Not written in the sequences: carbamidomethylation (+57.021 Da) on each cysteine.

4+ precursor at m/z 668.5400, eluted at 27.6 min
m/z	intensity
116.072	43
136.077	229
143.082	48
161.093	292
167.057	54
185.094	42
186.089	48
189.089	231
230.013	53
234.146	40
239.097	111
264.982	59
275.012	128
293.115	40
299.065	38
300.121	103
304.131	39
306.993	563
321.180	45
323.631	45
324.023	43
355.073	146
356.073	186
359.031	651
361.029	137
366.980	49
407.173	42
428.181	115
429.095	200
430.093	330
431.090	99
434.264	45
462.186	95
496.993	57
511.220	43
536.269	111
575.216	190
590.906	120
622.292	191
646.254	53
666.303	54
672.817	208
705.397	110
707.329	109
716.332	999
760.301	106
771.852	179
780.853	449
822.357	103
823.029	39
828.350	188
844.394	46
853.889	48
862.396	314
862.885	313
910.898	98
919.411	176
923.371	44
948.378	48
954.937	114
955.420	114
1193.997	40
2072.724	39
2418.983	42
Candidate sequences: {"TSPSDGAM[+15.9949]ANYESTGDNHDRDLSSK": "99%"}
Formula: C105H163N33O47S
Precursor mass error: +7.8 ppm
Cleavages seen: 13 of 24
Neutral mass: 2670.131 Da
Order not shown by the fragments: T1-S2, P3-M8, G15-D16, N17-D19, R20-D21, S24-K25
Annotation:
136.077	Imm-Y
161.093	y(3)++
185.094	int(SP)
186.089	int(AN)
189.089	b(2)+
234.146	y(2)+
293.115	int(YE)
300.121	int(PSD)
321.180	y(3)+
428.181	int(PSDGA)
434.264	y(4)+
536.269	y(9)++
575.216	int(PSDGAM[+15.9949])
622.292	y(11)++
672.817	y(12)++
705.397	y(6)+
707.329	y(13)-H2O++
716.332	y(13)++
771.852	y(14)-H2O++
780.853	y(14)++
828.350	y(23)+++
862.396	y(15)++
910.898	y(16)-NH3++
919.411	y(16)++
948.378	b(10)+
954.937	y(17)++

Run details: The sample was sourced from Homo sapiens. Proteolysis: trypsin. Precursor fragmentation: HCD.